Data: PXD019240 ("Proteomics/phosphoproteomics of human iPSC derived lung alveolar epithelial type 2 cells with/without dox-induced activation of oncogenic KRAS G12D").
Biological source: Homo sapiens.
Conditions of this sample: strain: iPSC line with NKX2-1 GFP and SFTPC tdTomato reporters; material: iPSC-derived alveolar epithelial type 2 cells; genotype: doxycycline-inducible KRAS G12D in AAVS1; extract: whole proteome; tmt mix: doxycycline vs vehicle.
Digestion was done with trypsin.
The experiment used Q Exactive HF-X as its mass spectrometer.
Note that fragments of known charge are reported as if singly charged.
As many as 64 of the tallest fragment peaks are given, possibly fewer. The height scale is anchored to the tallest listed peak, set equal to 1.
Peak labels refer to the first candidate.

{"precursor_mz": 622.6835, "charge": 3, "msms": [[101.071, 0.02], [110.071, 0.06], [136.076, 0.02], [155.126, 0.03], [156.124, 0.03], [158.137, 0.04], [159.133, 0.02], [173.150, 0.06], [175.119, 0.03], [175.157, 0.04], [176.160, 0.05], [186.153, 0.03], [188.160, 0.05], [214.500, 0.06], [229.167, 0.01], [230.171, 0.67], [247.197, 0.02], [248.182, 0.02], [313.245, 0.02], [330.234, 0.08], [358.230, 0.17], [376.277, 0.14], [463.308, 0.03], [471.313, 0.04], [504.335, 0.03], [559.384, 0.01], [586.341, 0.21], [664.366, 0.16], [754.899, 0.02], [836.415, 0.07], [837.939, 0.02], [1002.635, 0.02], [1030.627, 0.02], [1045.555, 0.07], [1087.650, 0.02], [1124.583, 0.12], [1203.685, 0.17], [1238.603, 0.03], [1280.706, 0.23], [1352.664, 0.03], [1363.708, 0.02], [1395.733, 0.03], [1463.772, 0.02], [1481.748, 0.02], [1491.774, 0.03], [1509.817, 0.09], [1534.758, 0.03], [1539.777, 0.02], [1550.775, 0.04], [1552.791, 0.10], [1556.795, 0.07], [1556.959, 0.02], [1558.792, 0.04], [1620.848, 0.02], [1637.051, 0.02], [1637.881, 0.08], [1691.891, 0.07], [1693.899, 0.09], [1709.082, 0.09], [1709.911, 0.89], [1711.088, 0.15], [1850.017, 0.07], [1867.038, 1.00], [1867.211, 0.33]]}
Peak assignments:
y1+: 376.277
y2+: 504.335
y3+: 664.366
y5+: 836.415
y7+: 1280.706
y8+: 1395.733
b1+: 358.230
b2+: 471.313
b3+: 586.341
b5+: 1030.627
b6+: 1087.650
a1+: 330.234
a5+: 1002.635
immonium Q: 101.071
whole tag: 230.171
Best match: [+229.1629]-QLDSK[+229.1629]GDC[+57.0215]QK[+229.1629] 99%
Monoisotopic mass: 1865.0285 Da
Mass error: +0.1 ppm
Backbone bonds with an ion: 8 of 9
Protein's organism: Homo sapiens
Residues whose order the peaks leave open: S4-K5